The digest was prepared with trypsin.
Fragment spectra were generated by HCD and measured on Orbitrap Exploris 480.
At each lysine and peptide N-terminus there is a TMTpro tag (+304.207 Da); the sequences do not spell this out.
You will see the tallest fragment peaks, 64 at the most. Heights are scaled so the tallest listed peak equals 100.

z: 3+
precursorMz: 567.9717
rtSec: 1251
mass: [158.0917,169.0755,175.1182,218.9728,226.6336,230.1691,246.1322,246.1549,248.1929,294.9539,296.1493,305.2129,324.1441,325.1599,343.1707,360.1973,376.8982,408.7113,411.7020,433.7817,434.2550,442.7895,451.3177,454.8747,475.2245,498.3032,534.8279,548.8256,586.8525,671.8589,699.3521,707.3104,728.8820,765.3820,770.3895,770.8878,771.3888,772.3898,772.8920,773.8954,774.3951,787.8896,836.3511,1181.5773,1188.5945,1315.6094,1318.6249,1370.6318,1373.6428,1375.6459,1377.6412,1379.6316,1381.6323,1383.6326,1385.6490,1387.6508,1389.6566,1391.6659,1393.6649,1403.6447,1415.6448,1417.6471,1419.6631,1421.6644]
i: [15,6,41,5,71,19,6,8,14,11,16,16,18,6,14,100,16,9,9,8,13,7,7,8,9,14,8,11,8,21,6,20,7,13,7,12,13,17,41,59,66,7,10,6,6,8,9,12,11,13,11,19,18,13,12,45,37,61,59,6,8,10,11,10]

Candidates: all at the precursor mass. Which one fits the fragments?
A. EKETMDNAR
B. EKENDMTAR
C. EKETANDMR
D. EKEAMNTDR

Which one? A, EKETMDNAR. In terms of matched b and y ions, the counts are 12 for A, 8 for B, 7 for C and 6 for D.

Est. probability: 0.99
Explained peaks: 175.1182: y1, 246.1549: y2, 360.1973: y3, 475.2245: y4, 707.3104: y6, 836.3511: y7, 434.2550: b1, 433.7817: b2²⁺, 498.3032: b3²⁺, 548.8256: b4²⁺, 671.8589: b6²⁺, 728.8820: b7²⁺, 158.0917: y1-NH3, 343.1707: y3-NH3, 305.2129: intact tag